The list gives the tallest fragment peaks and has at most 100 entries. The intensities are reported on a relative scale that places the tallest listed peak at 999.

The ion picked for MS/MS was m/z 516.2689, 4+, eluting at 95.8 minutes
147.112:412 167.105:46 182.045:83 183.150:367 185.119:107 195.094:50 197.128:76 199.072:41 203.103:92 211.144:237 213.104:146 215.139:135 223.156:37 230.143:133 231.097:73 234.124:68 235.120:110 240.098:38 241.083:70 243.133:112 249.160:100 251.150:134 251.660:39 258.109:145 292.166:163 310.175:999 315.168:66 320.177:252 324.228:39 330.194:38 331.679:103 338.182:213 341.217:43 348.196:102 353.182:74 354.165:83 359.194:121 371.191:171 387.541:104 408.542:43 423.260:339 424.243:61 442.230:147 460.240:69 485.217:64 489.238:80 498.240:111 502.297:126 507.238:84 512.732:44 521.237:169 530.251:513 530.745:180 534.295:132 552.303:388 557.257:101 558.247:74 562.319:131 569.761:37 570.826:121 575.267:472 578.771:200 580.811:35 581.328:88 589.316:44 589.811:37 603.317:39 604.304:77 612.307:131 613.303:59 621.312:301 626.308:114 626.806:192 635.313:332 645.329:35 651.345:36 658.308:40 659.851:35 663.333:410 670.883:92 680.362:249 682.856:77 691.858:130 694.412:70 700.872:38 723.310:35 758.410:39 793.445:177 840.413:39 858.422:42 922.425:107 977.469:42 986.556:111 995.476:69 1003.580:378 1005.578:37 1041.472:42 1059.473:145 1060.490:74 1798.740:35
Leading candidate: KTETDM[Oxidation]SLHPLLQEIYK (prob. 99%)
Molecular formula: C91H148N22O30S; Calculated monoisotopic mass: 2061.0452 Da; Precursor mass error: +0.6 ppm; Precursor neutral mass: 2061.046 Da
Interpreted peaks:
y1	147.112
internal PL-28	183.150
internal TE-28	203.103
internal PL	211.144
internal EI-28	215.139
internal LH-28	223.156
internal TE	231.097
internal HP	235.120
internal QE-18	240.098
internal EI	243.133
internal LH	251.150
internal QE	258.109
y2-18	292.166
y2	310.175
internal PLL	324.228
y5-18^2	331.679
internal SLH	338.182
internal LQE-18	353.182
b3	359.194
internal LQE	371.191
y3	423.260
b4-18	442.230
b4	460.240
internal M[Oxidation]SLH	485.217
y8^2	502.297
b9-18^2	521.237
b9^2	530.251
y4-18	534.295
y4	552.303
b5-18	557.257
b5-17	558.247
y9-17^2	562.319
b10-18^2	569.761
y9^2	570.826
b5	575.267
b10^2	578.771
internal PLLQE	581.328
b11-18^2	626.308
b11-17^2	626.806
b11^2	635.313
y16^3	645.329
b6-64	658.308
y5-17	663.333
y11^2	670.883
y5	680.362
b12-18^2	682.856
b12^2	691.858
internal PLLQEI	694.412
y6	793.445
b8-64	858.422
b8	922.425
y8-17	986.556
b9-64	995.476
y8	1003.580
b9-18	1041.472
b9	1059.473

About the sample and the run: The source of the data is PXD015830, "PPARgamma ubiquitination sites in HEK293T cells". In terms of species, the sample is from Homo sapiens. Sample details: strain: HEK293T. Protease used: trypsin. Mass spectrometer: Q Exactive.